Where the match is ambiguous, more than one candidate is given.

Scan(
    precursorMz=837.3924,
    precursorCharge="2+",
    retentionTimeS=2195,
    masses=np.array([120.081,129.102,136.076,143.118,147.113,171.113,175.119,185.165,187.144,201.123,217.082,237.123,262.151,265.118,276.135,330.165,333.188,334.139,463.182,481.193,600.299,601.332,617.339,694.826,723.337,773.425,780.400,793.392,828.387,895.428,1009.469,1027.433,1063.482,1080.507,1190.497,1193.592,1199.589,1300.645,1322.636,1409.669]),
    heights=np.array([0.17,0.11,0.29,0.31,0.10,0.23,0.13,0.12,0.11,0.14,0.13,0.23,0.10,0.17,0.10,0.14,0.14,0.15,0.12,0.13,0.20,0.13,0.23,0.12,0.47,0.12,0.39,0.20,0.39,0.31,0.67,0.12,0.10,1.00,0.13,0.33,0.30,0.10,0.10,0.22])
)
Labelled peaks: y10 1080.507, y9 1009.469, y7 780.400, parent-H2O^2 828.387, y11 1193.592, y8 895.428, Imm-Y 136.076, y6 617.339, a2 237.123, y13 1409.669, b2 265.118, b3-H2O 334.139, internal SEL 330.165, y3 333.188, y1 175.119, b4 481.193, internal SE 217.082, b4-H2O 463.182, y2 262.151, y12 1322.636, y10-NH3 1063.482
Putative peptide: YTSELANDYGNLASR (very high)
Mods: none
Molecular formula: C71H108N20O27
Precursor mass error: +0.6 ppm
Bond coverage: 11 of 14
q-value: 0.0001
Measured neutral mass: 1672.770 Da

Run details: The digesting enzyme was trypsin. Run on Orbitrap Exploris 480, fragmented with HCD.